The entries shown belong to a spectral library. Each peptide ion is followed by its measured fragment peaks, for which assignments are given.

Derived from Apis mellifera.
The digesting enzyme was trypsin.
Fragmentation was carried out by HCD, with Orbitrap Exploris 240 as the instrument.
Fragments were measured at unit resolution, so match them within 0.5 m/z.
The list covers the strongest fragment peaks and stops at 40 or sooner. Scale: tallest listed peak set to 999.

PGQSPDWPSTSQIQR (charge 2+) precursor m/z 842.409
155.2 | 126 b2+
159.2 | 127 imm. W
172.2 | 112
175.2 | 147 y1+
186.2 | 83
198.1 | 97
199.2 | 80
213.2 | 150
216.2 | 67
226.2 | 272
255.2 | 126 a3+
256.1 | 84
273.2 | 86
283.2 | 512 b3+
284.2 | 75
300.2 | 126
325.2 | 85
339.3 | 139
340.2 | 70
352.2 | 130 b4-H2O+
353.2 | 106
370.3 | 249 b4+
371.3 | 94
399.2 | 140
468.3 | 195
582.3 | 111 b6+
686.5 | 77
819.5 | 77 y7+
899.6 | 83 y8-NH3+
916.6 | 999 y8+
917.5 | 480 y8+ iso1
918.5 | 71
982.5 | 99
1102.7 | 539 y9+
1103.6 | 274 y9+ iso1
1314.7 | 387 y11+
1315.8 | 349 y11+ iso1
1316.8 | 116
1401.8 | 104 y12+
1402.8 | 106 y12+ iso1
Chance of being right: 99%

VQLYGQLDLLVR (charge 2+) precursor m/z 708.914
120.1 | 113
129.2 | 93
136.2 | 328 imm. Y
147.2 | 87
159.2 | 88
175.2 | 192 y1+
183.2 | 72
185.2 | 71
187.2 | 76
197.2 | 95
199.2 | 87
200.2 | 75
201.2 | 89
204.2 | 85
211.2 | 287 b2-NH3+
214.2 | 90
215.2 | 74
227.2 | 130
228.2 | 999 b2+
229.1 | 129
231.2 | 71
235.2 | 80
249.2 | 112
274.2 | 78 y2+
305.3 | 153
315.3 | 78
333.2 | 97
341.2 | 220 b3+
342.3 | 100
387.3 | 82 y3+
500.4 | 323 y4+
615.4 | 93 y5+
692.3 | 125
728.6 | 144 y6+
913.7 | 435 y8+
914.6 | 237 y8+ iso1
1076.7 | 515 y9+
1077.7 | 279 y9+ iso1
1189.9 | 513 y10+
1190.8 | 325 y10+ iso1
Chance of being right: 99%